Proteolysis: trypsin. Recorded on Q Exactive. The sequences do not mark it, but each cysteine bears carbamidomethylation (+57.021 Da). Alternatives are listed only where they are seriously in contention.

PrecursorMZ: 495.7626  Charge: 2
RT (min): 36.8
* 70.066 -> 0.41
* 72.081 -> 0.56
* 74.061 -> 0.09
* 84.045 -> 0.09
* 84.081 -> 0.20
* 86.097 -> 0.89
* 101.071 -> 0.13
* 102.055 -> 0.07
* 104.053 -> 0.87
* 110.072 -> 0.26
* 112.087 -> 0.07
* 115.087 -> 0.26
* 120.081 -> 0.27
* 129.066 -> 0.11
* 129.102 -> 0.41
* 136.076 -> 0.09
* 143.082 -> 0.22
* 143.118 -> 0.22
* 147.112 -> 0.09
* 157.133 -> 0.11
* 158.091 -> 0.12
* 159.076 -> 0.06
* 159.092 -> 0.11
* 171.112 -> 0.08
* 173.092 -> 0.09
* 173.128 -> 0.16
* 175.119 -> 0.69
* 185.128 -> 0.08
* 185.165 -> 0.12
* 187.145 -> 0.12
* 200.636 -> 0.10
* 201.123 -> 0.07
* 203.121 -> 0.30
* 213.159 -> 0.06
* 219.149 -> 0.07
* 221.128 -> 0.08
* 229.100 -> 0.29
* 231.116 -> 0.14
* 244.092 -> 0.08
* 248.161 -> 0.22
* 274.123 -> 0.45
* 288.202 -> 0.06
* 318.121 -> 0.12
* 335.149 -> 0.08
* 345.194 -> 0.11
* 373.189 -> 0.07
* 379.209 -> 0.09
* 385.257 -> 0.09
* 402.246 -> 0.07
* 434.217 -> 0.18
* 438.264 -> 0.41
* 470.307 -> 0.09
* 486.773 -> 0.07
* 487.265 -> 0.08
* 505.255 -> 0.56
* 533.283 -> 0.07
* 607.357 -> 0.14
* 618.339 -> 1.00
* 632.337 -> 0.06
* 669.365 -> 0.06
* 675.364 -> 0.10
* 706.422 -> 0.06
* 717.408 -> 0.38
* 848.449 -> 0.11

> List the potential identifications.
{"AAMVLAVCR": "high"}

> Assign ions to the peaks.
y1 +R = 175.119 | y2 +C = 335.149 | y3 +V = 434.217 | y4 +A = 505.255 | y5 +L = 618.339 | y6 +V = 717.408 | y7 +M = 848.449 | b2 +AA = 143.082 | b3 +M = 274.123 | b4 +V = 373.189 | y1-NH3 = 158.091 | y2-NH3 = 318.121 | a2 = 115.087 | a4 = 345.194 | internal-AV-CO = 143.118 | internal-LA-CO = 157.133 | internal-AV = 171.112 | internal-LA = 185.128 | internal-VL-CO = 185.165 | internal-MV-CO = 203.121 | internal-VL = 213.159 | internal-MV = 231.116 | Imm-V = 72.081 | Imm-L/I = 86.097 | Imm-M = 104.053 | Imm-R-NH3 = 112.087

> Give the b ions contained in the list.
b2, b3 and b4.

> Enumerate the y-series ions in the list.
y1, y2, y3, y4, y5, y6 and y7.